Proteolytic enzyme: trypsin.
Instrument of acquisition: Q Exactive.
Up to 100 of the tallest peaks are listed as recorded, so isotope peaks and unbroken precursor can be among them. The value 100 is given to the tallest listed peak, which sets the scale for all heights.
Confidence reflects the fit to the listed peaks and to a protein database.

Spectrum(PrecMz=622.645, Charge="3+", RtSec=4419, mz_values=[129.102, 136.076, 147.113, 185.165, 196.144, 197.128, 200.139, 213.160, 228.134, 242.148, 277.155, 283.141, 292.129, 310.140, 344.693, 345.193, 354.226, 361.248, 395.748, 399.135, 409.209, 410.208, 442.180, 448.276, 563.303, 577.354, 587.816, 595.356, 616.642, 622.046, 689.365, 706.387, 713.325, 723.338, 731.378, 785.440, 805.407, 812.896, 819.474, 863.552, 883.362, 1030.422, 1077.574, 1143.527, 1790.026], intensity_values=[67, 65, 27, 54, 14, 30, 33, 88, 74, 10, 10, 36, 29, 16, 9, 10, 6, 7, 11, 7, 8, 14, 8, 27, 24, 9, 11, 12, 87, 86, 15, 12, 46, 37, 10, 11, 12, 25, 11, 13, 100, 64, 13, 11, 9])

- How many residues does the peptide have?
  A total of 16 residues.

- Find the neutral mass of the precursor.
  The value is 1864.913 Da, the product of (m/z − 1.00728) and 3.

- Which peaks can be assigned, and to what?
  [(129.102, "y1-H2O"), (147.113, "y1"), (200.139, "internal AK"), (242.148, "b2"), (283.141, "internal PGQ"), (361.248, "y3"), (442.180, "y7²⁺"), (448.276, "y4"), (563.303, "y5"), (577.354, "b6-H2O"), (595.356, "b6"), (616.642, "prec-H2O³⁺"), (706.387, "b7-NH3"), (713.325, "y12²⁺"), (723.338, "y6"), (812.896, "y14²⁺"), (819.474, "b8-NH3"), (883.362, "y7"), (1030.422, "y8"), (1143.527, "y9")]

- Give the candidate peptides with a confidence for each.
  QLAKPGQLFC(cam)C(cam)DSTIK
Conf.: 0.99

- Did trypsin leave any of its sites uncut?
  There are none.

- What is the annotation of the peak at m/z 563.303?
  The annotation at m/z 563.303 is y5, which stands for the last 5 residues (DSTIK), charge 1+.